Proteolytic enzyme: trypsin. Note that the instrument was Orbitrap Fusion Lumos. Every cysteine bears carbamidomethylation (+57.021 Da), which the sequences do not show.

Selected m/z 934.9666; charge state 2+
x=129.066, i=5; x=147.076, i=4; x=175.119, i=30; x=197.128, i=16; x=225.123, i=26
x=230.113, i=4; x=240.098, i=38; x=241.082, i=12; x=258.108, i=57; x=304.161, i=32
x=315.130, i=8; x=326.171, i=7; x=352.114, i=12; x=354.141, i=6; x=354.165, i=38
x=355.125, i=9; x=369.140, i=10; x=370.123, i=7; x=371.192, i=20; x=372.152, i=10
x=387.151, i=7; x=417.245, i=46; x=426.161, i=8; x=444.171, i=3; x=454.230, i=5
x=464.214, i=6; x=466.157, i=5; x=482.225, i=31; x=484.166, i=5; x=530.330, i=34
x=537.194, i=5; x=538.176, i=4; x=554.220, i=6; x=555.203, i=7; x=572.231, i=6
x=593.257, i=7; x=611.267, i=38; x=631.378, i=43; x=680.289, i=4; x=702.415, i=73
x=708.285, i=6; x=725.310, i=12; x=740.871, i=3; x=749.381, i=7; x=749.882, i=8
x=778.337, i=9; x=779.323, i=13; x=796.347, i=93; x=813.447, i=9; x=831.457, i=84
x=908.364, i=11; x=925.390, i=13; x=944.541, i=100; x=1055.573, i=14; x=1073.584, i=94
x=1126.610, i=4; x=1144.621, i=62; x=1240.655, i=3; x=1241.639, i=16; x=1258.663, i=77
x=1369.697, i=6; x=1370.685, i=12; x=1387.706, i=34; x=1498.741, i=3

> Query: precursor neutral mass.
The expression (m/z − 1.00728) × 2 evaluates to 1867.919 Da.

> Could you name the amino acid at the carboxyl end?
Arginine, written R.

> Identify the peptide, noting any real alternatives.
(-17.03)-QLEQENAELEATLLER (99%)

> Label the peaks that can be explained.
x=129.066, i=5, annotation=none; x=147.076, i=4, annotation=none; x=175.119, i=30, annotation=y1; x=197.128, i=16, annotation=a2; x=225.123, i=26, annotation=b2
x=230.113, i=4, annotation=internal EQ-CO; x=240.098, i=38, annotation=internal EQ-H2O; x=241.082, i=12, annotation=none; x=258.108, i=57, annotation=internal EQ; x=304.161, i=32, annotation=y2
x=315.130, i=8, annotation=internal ENA; x=326.171, i=7, annotation=a3; x=352.114, i=12, annotation=none; x=354.141, i=6, annotation=internal QEN-H2O; x=354.165, i=38, annotation=b3
x=355.125, i=9, annotation=none; x=369.140, i=10, annotation=internal EQE-H2O; x=370.123, i=7, annotation=none; x=371.192, i=20, annotation=internal LEQ; x=372.152, i=10, annotation=internal QEN
x=387.151, i=7, annotation=internal EQE; x=417.245, i=46, annotation=y3; x=426.161, i=8, annotation=none; x=444.171, i=3, annotation=internal ENAE; x=454.230, i=5, annotation=a4
x=464.214, i=6, annotation=b4-H2O; x=466.157, i=5, annotation=none; x=482.225, i=31, annotation=b4; x=484.166, i=5, annotation=none; x=530.330, i=34, annotation=y4
x=537.194, i=5, annotation=none; x=538.176, i=4, annotation=none; x=554.220, i=6, annotation=none; x=555.203, i=7, annotation=none; x=572.231, i=6, annotation=none
x=593.257, i=7, annotation=b5-H2O; x=611.267, i=38, annotation=b5; x=631.378, i=43, annotation=y5; x=680.289, i=4, annotation=none; x=702.415, i=73, annotation=y6
x=708.285, i=6, annotation=b6-NH3; x=725.310, i=12, annotation=b6; x=740.871, i=3, annotation=none; x=749.381, i=7, annotation=y13-H2O^2; x=749.882, i=8, annotation=y13-H2O^2 iso1
x=778.337, i=9, annotation=b7-H2O; x=779.323, i=13, annotation=b7-NH3; x=796.347, i=93, annotation=b7; x=813.447, i=9, annotation=y7-H2O; x=831.457, i=84, annotation=y7
x=908.364, i=11, annotation=b8-NH3; x=925.390, i=13, annotation=b8; x=944.541, i=100, annotation=y8; x=1055.573, i=14, annotation=y9-H2O; x=1073.584, i=94, annotation=y9
x=1126.610, i=4, annotation=y10-H2O; x=1144.621, i=62, annotation=y10; x=1240.655, i=3, annotation=y11-H2O; x=1241.639, i=16, annotation=y11-NH3; x=1258.663, i=77, annotation=y11
x=1369.697, i=6, annotation=y12-H2O; x=1370.685, i=12, annotation=y12-NH3; x=1387.706, i=34, annotation=y12; x=1498.741, i=3, annotation=y13-NH3

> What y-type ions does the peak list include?
y1, y2, y3, y4, y5, y6, y7, y8, y9, y10, y11 and y12.

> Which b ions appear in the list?
b2, b3, b4, b5, b6, b7 and b8.

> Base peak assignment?
The peak at m/z 944.541 is y8: the last 8 residues (LEATLLER), charge 1+.

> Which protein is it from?
Keratin, type I cuticular Ha8 (KRT38, O76015), residues 124 to 139.